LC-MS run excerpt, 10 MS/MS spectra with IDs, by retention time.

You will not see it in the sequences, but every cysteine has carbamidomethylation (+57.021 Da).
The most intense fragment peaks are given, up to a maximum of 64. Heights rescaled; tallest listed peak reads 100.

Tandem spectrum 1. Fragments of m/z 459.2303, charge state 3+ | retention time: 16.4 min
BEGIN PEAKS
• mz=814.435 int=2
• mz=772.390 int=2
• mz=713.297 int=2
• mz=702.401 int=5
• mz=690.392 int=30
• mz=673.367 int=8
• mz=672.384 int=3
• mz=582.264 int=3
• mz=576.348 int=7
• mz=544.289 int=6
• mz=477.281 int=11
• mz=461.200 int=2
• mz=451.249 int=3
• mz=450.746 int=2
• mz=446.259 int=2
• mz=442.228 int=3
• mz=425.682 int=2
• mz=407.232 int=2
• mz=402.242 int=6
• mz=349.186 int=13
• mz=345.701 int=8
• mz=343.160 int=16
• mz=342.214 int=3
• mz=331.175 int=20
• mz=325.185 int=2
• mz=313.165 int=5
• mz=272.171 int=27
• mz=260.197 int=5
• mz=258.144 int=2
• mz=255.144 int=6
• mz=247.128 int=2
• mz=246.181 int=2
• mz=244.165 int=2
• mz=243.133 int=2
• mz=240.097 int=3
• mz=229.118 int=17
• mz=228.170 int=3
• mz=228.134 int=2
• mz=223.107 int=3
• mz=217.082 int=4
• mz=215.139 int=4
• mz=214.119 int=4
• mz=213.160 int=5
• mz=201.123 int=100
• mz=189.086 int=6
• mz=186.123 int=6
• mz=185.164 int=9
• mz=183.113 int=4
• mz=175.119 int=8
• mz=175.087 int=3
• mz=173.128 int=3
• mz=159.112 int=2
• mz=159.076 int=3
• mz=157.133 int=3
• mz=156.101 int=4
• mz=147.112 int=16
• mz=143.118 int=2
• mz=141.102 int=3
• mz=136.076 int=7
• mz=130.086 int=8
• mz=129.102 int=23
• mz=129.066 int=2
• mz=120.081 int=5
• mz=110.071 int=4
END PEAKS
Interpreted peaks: y1 = 175.119, y5 = 713.297, y6(2+) = 425.682, y7(2+) = 461.200, y9(2+) = 582.264, b2 = 213.160, a2 = 185.164, immonium H = 110.071, immonium Y = 136.076
Suggested sequence: IVEIAHYNM[+15.9949]NR
P(correct): 0.90
Chemical formula: C59H94N18O18S

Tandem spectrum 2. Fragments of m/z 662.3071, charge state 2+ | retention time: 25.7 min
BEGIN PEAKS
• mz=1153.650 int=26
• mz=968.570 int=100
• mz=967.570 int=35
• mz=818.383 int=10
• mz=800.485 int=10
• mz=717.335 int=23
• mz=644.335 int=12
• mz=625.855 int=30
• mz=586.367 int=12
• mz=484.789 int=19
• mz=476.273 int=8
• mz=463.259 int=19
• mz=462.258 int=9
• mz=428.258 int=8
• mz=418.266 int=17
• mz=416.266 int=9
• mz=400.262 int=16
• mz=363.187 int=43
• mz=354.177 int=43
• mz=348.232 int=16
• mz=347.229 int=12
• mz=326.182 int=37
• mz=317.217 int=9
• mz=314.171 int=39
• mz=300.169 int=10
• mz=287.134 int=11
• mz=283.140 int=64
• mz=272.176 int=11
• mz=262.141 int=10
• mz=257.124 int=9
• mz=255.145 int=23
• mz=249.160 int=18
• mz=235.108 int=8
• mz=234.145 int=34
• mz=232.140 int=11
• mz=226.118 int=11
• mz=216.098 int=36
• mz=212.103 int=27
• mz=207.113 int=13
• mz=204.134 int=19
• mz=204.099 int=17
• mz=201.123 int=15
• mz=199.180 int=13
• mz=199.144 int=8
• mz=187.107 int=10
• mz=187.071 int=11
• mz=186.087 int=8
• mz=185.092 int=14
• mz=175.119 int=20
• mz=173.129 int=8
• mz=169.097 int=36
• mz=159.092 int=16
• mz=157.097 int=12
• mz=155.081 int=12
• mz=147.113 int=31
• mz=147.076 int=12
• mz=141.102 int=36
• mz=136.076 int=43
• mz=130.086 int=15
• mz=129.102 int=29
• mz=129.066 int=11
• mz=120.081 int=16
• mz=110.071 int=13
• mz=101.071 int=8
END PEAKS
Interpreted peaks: y1 = 175.119, y2 = 232.140, y6 = 717.335, y7 = 818.383, b2 = 185.092, a2 = 157.097, immonium F = 120.081
Suggested sequence: SPSSFTPCLDGR
P(correct): 0.90
Chemical formula: C55H86N16O20S | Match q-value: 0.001

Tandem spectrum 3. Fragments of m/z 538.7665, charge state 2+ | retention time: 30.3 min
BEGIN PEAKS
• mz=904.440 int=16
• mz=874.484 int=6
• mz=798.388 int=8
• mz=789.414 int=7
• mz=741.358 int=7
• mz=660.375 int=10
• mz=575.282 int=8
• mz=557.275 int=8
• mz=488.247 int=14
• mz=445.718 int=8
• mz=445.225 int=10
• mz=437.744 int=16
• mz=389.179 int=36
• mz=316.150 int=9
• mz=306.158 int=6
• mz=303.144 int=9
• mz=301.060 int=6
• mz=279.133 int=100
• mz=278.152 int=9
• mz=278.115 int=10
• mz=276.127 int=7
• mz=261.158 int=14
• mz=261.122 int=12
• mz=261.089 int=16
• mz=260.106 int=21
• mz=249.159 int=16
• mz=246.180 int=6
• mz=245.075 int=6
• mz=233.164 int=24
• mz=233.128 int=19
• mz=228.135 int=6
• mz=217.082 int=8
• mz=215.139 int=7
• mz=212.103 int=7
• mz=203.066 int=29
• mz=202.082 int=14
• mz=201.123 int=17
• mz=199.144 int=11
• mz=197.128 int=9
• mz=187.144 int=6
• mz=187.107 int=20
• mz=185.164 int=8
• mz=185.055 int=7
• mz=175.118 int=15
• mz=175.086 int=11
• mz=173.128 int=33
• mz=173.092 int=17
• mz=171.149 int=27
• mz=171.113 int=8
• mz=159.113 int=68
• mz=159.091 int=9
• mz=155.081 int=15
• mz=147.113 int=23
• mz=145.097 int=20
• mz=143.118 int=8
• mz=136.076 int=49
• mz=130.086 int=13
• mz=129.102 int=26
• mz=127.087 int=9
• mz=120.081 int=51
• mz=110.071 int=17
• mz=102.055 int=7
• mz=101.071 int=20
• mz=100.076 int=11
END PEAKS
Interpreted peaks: y1 = 147.113, y2 = 246.180, y5 = 660.375, y6 = 789.414, y7 = 904.440, b2 = 173.092, y1-18 = 129.102, y1-17 = 130.086, b2-18 = 155.081, a2 = 145.097, immonium E = 102.055, immonium W = 159.091
Suggested sequence: ATDEWDLVK
P(correct): 0.90
Chemical formula: C48H73N11O17 | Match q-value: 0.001

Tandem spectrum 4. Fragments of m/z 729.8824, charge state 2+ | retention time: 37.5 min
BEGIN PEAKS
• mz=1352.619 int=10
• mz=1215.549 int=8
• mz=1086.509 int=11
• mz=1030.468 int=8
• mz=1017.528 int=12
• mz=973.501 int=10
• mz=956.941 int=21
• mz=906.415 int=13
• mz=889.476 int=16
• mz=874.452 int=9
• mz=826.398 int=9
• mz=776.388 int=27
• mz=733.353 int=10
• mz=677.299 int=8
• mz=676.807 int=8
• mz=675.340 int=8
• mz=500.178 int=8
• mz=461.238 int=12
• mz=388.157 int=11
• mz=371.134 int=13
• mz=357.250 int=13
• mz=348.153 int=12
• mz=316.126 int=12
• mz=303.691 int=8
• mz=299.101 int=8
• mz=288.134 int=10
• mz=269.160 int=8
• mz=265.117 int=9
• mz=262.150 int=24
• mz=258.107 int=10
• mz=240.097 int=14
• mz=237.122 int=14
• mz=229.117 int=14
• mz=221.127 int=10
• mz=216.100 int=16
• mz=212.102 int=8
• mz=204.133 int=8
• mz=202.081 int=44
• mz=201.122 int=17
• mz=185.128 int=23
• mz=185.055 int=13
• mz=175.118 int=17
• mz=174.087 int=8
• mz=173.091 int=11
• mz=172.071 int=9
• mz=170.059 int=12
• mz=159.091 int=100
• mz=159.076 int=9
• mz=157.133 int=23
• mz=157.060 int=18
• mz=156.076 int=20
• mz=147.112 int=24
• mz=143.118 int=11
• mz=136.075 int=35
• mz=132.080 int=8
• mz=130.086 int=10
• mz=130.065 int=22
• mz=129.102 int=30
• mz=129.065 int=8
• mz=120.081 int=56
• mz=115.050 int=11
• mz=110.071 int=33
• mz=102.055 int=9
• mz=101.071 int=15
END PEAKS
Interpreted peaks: y1 = 175.118, y2 = 262.150, y6 = 675.340, y7 = 776.388, y8 = 889.476, y9 = 1017.528, b2 = 185.128, a2 = 157.133, immonium Q = 101.071, immonium E = 102.055
Suggested sequence: ALEQQITNAIDSR
P(correct): 0.90
Chemical formula: C60H103N19O23 | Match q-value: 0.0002

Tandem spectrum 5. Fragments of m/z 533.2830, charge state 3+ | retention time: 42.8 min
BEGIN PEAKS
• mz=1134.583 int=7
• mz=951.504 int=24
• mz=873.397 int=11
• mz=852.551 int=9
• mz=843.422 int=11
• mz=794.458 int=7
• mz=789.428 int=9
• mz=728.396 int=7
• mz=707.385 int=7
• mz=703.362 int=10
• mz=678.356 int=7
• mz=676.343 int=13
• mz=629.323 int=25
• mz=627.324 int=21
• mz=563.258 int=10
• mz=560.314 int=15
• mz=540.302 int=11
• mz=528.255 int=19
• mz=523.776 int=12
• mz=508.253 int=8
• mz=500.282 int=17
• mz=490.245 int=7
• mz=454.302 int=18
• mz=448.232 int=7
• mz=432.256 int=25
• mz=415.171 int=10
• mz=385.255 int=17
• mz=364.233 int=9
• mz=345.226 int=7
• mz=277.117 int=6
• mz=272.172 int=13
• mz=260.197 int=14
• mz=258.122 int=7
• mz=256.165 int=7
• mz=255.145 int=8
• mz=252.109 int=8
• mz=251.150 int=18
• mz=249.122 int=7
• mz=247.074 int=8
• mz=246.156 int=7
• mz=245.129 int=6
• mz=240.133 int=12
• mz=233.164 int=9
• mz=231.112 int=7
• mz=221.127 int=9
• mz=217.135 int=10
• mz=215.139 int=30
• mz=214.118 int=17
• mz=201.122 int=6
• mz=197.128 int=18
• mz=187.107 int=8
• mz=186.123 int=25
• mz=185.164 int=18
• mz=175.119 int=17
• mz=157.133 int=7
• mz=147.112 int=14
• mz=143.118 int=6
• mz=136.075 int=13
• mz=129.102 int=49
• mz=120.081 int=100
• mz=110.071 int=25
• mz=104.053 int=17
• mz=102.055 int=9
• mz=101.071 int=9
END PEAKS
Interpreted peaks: y1 = 175.119, y2 = 246.156, y3 = 345.226, y4 = 432.256, y5 = 560.314, y6 = 707.385, y8 = 951.504, y9(2+) = 540.302, y11(2+) = 678.356, b5-18 = 629.323, b12-18(2+) = 703.362, a1 = 102.055, a2 = 215.139, immonium Q = 101.071, immonium F = 120.081
Suggested sequence: ELFEKPFFQSVAR
P(correct): 0.99
Chemical formula: C76H112N18O20 | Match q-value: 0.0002

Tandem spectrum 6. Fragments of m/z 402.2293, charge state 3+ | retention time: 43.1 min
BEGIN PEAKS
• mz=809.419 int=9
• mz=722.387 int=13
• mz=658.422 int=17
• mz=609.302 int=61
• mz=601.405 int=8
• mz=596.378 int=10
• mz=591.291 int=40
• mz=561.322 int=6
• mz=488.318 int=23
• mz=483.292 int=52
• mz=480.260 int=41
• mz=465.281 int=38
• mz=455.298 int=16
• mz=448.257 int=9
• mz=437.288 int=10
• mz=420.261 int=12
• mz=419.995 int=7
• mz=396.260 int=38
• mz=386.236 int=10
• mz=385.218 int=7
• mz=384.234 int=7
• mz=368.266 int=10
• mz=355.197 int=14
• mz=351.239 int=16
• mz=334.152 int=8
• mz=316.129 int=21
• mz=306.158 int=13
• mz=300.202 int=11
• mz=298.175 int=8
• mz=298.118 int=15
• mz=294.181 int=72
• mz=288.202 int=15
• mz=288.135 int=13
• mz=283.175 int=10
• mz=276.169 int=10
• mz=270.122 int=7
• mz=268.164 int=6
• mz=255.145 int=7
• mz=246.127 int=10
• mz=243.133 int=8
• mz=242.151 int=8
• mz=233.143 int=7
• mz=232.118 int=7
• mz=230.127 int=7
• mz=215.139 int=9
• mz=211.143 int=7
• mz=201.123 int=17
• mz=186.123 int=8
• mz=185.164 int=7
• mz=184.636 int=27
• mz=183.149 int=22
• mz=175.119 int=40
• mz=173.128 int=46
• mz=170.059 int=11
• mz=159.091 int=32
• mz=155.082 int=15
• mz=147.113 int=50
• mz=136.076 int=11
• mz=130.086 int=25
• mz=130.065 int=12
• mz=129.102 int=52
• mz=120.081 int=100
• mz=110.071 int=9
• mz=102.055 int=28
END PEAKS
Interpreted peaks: y1 = 147.113, y2 = 294.181, y3 = 480.260, y4 = 609.302, y5 = 722.387, y6 = 809.419, b2 = 186.123, b3 = 283.175, b4 = 396.260, b5 = 483.292, b5(2+) = 242.151, b6 = 596.378, y1-18 = 129.102, y1-17 = 130.086, y2-18 = 276.169, y3-17(2+) = 232.118, y4-18 = 591.291, b5-18 = 465.281, b5-18(2+) = 233.143, a4 = 368.266, a5 = 455.298, GP internal = 155.082, IS-28 internal = 173.128, PI-28 internal = 183.149, IS internal = 201.123, PI internal = 211.143, IE-28 internal = 215.139, IE internal = 243.133, GPI internal = 268.164, EW-28 internal = 288.135, EW-18 internal = 298.118, PIS internal = 298.175, WF-28 internal = 306.158, EW internal = 316.129, WF internal = 334.152, GPIS internal = 355.197, immonium E = 102.055, immonium F = 120.081, immonium W = 159.091
Suggested sequence: KGPISIEWFK
P(correct): 0.99
Chemical formula: C59H89N13O14 | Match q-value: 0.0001

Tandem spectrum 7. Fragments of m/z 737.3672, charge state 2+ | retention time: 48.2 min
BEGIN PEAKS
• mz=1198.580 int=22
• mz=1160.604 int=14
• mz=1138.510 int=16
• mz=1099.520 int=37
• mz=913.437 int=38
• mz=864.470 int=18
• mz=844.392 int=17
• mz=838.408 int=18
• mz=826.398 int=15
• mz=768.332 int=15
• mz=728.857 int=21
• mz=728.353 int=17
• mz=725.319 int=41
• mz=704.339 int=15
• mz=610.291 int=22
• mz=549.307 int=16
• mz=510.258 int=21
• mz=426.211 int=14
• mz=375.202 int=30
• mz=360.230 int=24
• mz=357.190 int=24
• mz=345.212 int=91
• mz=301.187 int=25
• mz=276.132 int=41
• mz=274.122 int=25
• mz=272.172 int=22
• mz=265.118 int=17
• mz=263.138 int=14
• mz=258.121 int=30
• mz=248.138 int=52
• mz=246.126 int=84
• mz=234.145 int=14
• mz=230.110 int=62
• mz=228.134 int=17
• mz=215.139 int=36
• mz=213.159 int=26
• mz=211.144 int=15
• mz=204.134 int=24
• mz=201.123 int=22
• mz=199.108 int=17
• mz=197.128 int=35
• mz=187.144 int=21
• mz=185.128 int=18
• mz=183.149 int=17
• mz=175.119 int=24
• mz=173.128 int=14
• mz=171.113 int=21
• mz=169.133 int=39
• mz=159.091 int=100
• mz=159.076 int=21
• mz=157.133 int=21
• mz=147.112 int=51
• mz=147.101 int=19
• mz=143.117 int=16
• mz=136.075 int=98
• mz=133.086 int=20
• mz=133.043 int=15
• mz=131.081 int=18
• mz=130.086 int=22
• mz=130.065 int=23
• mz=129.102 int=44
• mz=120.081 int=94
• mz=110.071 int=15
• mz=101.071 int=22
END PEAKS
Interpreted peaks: y1 = 147.112, y3 = 345.212, y5 = 549.307, y7 = 826.398, y8 = 913.437, y9 = 1099.520, y10 = 1198.580, b2 = 276.132, b3 = 375.202, y1-18 = 129.102, y1-17 = 130.086, b2-18 = 258.121, b3-18 = 357.190, a1 = 101.071, a2 = 248.138, p-18(2+) = 728.353, p-17(2+) = 728.857, PT-28 internal = 171.113, PT internal = 199.108, immonium F = 120.081, immonium Y = 136.075, immonium W = 159.091
Suggested sequence: QFVWSNYGFPTK
P(correct): 0.90
Chemical formula: C72H96N16O18 | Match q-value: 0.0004
Likely interfering peptide: SAENLGELLM[+15.9949]GDQIDNSAYR (3+), giving b2 = 159.076, y1 = 175.119, y5 = 610.291, y6 = 725.319, y7 = 838.408, y10 = 1138.510

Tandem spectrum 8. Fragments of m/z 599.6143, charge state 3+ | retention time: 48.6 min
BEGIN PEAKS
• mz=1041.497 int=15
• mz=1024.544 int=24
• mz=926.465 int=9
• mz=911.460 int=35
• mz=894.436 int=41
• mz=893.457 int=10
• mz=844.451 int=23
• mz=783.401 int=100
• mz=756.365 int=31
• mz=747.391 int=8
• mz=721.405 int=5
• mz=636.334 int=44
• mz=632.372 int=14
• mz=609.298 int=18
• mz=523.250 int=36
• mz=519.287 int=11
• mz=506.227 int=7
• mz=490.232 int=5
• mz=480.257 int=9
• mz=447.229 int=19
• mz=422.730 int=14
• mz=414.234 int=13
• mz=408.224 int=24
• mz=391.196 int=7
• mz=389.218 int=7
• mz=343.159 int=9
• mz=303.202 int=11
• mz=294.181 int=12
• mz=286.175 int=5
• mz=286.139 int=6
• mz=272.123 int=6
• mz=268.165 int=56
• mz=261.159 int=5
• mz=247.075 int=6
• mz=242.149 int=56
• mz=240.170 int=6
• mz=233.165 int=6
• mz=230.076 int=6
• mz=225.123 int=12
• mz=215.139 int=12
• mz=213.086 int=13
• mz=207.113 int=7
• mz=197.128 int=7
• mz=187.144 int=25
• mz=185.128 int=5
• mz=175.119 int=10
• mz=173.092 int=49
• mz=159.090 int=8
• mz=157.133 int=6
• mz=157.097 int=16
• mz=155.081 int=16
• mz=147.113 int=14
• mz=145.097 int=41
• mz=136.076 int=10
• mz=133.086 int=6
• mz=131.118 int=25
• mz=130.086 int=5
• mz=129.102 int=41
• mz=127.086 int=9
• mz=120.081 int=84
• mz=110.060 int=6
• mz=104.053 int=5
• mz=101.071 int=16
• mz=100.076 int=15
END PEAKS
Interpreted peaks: y1 = 175.119, y5 = 519.287, y6 = 632.372, y7 = 747.391, y8 = 844.451, y8(2+) = 422.730, immonium F = 120.081
Suggested sequence: CTPENGFFPDLSTVGR
P(correct): 0.90
Chemical formula: C78H117N21O26S | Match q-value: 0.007 | Protein's organism: Arabidopsis thaliana
Likely interfering peptide: ATLQFLDNFK (2+), giving y1 = 147.113, b2 = 173.092, b3 = 286.175, y2 = 294.181, y3 = 408.224, b4 = 414.234, y4 = 523.250, y5 = 636.334, y6 = 783.401, y7 = 911.460, y8 = 1024.544

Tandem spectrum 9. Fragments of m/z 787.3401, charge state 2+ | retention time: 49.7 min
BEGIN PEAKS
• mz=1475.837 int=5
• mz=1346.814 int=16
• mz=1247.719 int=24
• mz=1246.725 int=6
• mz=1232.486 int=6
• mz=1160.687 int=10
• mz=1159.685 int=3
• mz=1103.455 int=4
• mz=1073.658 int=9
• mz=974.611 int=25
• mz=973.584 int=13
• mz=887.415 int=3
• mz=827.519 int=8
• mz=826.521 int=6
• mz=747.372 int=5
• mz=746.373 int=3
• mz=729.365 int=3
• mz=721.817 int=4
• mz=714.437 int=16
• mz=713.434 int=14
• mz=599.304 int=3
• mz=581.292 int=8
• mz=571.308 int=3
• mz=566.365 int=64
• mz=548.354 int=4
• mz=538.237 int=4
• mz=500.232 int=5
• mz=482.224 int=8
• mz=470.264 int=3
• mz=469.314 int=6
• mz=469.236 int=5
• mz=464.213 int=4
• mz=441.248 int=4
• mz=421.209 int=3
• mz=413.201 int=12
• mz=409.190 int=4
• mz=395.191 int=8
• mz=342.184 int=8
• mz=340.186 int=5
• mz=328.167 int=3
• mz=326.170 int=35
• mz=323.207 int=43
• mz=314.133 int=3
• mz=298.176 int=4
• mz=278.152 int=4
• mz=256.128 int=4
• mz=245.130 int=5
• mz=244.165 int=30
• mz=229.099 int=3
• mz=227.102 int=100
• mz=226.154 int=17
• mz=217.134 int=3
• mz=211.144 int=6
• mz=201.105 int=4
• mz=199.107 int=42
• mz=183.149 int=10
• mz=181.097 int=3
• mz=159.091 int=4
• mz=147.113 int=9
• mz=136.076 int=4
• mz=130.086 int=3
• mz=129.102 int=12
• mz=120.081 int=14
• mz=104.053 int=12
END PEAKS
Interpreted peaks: y1 = 147.113, y2 = 278.152, y3 = 409.190, y4 = 538.237, y8 = 1103.455, y9 = 1232.486, y11(2+) = 721.817, b2 = 229.099, b3 = 342.184, y1-18 = 129.102, y1-17 = 130.086, a2 = 201.105, immonium M = 104.053, immonium Y = 136.076, immonium W = 159.091
Suggested sequence: MPLEESYWEMMK
P(correct): 0.90
Chemical formula: C70H104N14O21S3 | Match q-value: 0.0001

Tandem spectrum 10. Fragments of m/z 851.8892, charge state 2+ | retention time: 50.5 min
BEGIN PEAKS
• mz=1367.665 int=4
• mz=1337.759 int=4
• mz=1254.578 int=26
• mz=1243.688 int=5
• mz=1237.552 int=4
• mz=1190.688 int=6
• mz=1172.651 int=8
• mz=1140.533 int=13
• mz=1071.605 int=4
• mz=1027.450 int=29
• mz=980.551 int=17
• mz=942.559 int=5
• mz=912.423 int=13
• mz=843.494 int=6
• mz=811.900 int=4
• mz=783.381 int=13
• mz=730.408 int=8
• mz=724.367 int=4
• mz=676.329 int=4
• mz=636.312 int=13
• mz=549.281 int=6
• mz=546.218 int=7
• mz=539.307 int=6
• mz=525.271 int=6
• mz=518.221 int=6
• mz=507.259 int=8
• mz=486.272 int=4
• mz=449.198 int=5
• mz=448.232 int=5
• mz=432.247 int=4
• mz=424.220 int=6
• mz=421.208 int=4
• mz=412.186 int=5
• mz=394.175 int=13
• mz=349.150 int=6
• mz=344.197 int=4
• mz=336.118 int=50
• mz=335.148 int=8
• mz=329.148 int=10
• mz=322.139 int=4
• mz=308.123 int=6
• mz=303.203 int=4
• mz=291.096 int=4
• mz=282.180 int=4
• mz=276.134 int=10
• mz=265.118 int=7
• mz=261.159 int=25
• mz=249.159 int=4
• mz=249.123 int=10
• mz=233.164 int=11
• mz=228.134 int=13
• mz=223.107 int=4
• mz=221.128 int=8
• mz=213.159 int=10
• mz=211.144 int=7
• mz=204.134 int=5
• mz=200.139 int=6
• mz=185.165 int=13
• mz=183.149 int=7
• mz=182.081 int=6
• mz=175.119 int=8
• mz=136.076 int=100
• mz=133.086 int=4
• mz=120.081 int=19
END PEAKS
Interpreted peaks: y1 = 175.119, y2 = 335.148, y3 = 448.232, y4 = 549.281, y5 = 636.312, y6 = 783.381, y7 = 912.423, y8 = 1027.450, y9 = 1140.533, y10 = 1254.578, y11 = 1367.665, b3 = 336.118, b4 = 449.198, b6 = 676.329, b5-17 = 546.218, a3 = 308.123, a4 = 421.208, IN-28 internal = 200.139, IN internal = 228.134, immonium F = 120.081, immonium Y = 136.076
Suggested sequence: DGYINLDEFSTLCR
P(correct): 0.99
Chemical formula: C73H111N19O26S | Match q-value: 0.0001 | Protein's organism: Arabidopsis thaliana

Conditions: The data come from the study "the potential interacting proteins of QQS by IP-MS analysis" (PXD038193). Organism of origin: Arabidopsis thaliana. Anthers at flower stages 12-15 were collected; proteins were immunoprecipitated via the FLAG or GFP tag and analysed by LC-MS/MS on an LTQ instrument. Conditions of this sample: material: anthers; time: flower stage 12-15; genotype: wild type; extract: anti-FLAG immunoprecipitation. The proteins underwent trypsin digestion. Mass spectrometer LTQ, fragmentation HCD.